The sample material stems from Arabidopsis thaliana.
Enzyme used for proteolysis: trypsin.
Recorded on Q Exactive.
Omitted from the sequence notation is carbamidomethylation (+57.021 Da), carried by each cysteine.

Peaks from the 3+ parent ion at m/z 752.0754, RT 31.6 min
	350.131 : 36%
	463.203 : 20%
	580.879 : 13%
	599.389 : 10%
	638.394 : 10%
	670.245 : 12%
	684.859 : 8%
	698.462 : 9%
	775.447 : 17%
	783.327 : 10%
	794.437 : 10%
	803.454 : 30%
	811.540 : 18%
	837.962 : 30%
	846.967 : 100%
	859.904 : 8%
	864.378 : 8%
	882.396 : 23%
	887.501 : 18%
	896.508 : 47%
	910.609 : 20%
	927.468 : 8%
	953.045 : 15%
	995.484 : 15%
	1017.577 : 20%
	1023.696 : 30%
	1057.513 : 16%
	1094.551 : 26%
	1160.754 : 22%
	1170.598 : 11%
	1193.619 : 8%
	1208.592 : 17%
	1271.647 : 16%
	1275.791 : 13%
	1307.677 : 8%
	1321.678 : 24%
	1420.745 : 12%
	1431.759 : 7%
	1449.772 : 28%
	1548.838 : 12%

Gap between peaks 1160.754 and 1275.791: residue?
The residue matching the gap of 115.037 is asparagine (N) with deamidation, residue mass 115.027.

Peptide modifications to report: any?
Yes, the peptide carries deamidation on N11.

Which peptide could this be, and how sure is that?
- GYELVSGGTDN[Deamidated]HLVLVNLKPK - almost certain

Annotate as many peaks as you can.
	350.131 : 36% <b3>
	463.203 : 20% <unassigned>
	580.879 : 13% <y10²⁺>
	599.389 : 10% <y5>
	638.394 : 10% <y11²⁺>
	670.245 : 12% <unassigned>
	684.859 : 8% <unassigned>
	698.462 : 9% <y6>
	775.447 : 17% <unassigned>
	783.327 : 10% <unassigned>
	794.437 : 10% <y15-H2O²⁺>
	803.454 : 30% <y15²⁺>
	811.540 : 18% <y7>
	837.962 : 30% <y16-H2O²⁺>
	846.967 : 100% <y16²⁺>
	859.904 : 8% <unassigned>
	864.378 : 8% <unassigned>
	882.396 : 23% <unassigned>
	887.501 : 18% <y17-H2O²⁺>
	896.508 : 47% <y17²⁺>
	910.609 : 20% <y8>
	927.468 : 8% <unassigned>
	953.045 : 15% <y18²⁺>
	995.484 : 15% <unassigned>
	1017.577 : 20% <y19²⁺>
	1023.696 : 30% <y9>
	1057.513 : 16% <unassigned>
	1094.551 : 26% <unassigned>
	1160.754 : 22% <y10>
	1170.598 : 11% <unassigned>
	1193.619 : 8% <unassigned>
	1208.592 : 17% <unassigned>
	1271.647 : 16% <unassigned>
	1275.791 : 13% <y11>
	1307.677 : 8% <unassigned>
	1321.678 : 24% <unassigned>
	1420.745 : 12% <unassigned>
	1431.759 : 7% <unassigned>
	1449.772 : 28% <unassigned>
	1548.838 : 12% <unassigned>

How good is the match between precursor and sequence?
Calculated m/z: 752.0741; error: +1.7 ppm.

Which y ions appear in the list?
y5, y6, y7, y8, y9, y10, y11, y15, y16, y17, y18 and y19.

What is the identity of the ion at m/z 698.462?
Identity of m/z 698.462: y6 - the last 6 residues (VNLKPK), charge 1+.